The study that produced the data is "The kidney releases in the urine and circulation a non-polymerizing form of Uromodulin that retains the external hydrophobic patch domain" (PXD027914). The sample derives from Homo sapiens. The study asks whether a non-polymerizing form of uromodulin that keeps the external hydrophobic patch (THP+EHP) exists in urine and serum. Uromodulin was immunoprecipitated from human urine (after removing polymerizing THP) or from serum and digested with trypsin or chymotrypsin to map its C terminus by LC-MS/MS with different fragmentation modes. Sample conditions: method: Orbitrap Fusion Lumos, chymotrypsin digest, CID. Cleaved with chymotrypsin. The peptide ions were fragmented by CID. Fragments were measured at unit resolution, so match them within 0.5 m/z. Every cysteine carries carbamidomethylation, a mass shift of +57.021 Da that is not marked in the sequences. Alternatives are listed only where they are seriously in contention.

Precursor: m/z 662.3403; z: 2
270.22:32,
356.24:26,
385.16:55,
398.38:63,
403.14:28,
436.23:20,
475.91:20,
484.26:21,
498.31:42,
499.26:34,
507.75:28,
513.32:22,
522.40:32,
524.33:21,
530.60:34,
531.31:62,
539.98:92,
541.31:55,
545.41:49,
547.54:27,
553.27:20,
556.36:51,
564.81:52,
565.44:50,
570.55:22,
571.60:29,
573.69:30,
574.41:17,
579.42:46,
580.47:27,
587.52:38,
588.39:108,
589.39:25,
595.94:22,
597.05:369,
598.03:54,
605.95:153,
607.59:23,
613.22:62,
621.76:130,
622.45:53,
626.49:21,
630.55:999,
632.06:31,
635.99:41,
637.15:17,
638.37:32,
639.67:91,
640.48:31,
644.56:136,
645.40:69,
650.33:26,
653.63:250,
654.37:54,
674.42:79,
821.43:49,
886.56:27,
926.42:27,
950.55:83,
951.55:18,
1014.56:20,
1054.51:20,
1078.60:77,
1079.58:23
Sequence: RIKFEM(ox)EQNL
Estimated confidence: secure, 99%
Modified residues: oxidation on M6 | Molecular formula: C57H94N16O18S | Error: +0.6 ppm | Backbone bonds with an ion: 8 of 9 | From protein: Keratin, type I cytoskeletal 9 (KRT9, P35527) | Protein's organism: Homo sapiens
Matched peaks: y(5) at 650.33, y(7) at 926.42, y(8) at 1054.51, b(2) at 270.22, b(3) at 398.38, b(4) at 545.41, b(5) at 674.42, b(6) at 821.43, b(7) at 950.55, b(8) at 1078.60, b(8)++ at 539.98, b(9)++ at 597.05, y(3)-H2O at 356.24, parent-H2O++ at 653.63, b(7) M+1 at 951.55, b(8) M+1 at 1079.58